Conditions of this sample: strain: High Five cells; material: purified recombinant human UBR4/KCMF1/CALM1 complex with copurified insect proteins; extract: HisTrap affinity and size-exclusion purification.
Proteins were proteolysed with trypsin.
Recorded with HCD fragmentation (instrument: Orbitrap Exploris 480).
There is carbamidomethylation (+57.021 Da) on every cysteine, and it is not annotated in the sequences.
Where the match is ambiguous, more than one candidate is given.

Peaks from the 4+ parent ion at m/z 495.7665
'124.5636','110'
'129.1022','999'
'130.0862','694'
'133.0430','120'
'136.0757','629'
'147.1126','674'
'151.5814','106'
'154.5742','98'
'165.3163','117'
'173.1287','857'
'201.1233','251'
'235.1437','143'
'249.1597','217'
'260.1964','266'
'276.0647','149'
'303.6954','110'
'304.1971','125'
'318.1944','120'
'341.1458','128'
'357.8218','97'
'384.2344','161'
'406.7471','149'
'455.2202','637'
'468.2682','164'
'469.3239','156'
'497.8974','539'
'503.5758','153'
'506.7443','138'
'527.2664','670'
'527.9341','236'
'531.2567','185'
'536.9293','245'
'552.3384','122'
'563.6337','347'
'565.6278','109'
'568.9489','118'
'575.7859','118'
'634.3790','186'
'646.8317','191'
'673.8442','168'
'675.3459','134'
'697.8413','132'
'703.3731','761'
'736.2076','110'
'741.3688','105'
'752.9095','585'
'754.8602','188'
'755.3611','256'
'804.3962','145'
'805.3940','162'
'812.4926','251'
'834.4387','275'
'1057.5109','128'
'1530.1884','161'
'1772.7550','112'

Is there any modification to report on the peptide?
No, nothing to report.

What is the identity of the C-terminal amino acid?
Lysine, written K.

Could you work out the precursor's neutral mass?
In daltons, 1979.037, from (m/z − 1.00728) × 4.

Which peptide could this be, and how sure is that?
NRIIHCDMKPENVLLK
Chance of being right: 99%
Runners-up: none found

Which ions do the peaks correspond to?
y_1 = 147.1126, y_2 = 260.1964, y_7 = 812.4926, y_7^2+ = 406.7471, y_11^2+ = 673.8442, b_3 = 384.2344, b_4^2+ = 249.1597, b_5 = 634.3790, b_7^2+ = 455.2202, b_11^2+ = 697.8413, b_12^2+ = 754.8602, b_12^3+ = 503.5758, b_13^2+ = 804.3962, y_1-18 = 129.1022, y_1-17 = 130.0862, b_9-18^2+ = 575.7859, internal PEN = 341.1458, imm(C(cam)) = 133.0430, b_12^2+ iso1 = 755.3611

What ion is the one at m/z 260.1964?
Identity of m/z 260.1964: y_2 - the last 2 residues (LK), charge 1+.

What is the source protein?
dual-specificity kinase (LOC113498097, A0A7E5VZQ4), residues 242 to 257.

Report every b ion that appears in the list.
b3, b4, b5, b7, b11, b12 and b13.

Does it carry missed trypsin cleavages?
1 altogether: after R2.